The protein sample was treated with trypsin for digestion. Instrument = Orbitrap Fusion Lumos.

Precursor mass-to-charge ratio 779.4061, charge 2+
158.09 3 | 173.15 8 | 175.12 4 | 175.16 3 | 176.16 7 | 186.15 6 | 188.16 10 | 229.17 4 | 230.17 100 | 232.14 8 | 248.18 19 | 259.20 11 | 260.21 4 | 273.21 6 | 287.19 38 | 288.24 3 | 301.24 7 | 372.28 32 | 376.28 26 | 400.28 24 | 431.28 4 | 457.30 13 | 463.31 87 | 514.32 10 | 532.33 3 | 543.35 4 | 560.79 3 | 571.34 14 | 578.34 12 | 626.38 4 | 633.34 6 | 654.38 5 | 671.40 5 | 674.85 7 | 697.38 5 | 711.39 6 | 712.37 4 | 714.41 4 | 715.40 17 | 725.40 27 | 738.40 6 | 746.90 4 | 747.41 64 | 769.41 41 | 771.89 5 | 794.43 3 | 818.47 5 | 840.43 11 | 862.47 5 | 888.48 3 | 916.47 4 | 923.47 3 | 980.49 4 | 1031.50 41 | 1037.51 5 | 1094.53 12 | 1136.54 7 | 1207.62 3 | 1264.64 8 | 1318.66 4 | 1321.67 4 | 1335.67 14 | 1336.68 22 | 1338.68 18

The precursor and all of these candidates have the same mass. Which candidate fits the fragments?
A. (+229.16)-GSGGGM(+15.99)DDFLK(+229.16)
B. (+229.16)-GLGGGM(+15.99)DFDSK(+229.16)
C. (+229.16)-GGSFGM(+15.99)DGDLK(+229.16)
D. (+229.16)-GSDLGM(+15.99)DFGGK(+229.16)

(+229.16)-GLGGGM(+15.99)DFDSK(+229.16), labeled B. In terms of matched b and y ions, the counts are 2 for A, 10 for B, 4 for C and 2 for D.

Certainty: 99%
Identified fragments:
230.17,intact tag
463.31,y2
747.41,p-CH4SO++
1031.50,b9-CH4SO
769.41,b7-CH4SO
287.19,b1
372.28,a2
725.40,y4
376.28,y1
400.28,b2
571.34,b5
457.30,b3
578.34,y3
1094.53,y9-CH4SO
840.43,y5
259.20,a1
514.32,b4
1037.51,y8-CH4SO
654.38,b6-CH4SO
980.49,y7-CH4SO
916.47,b8-CH4SO
543.35,a5
1207.62,y10-CH4SO
923.47,y6-CH4SO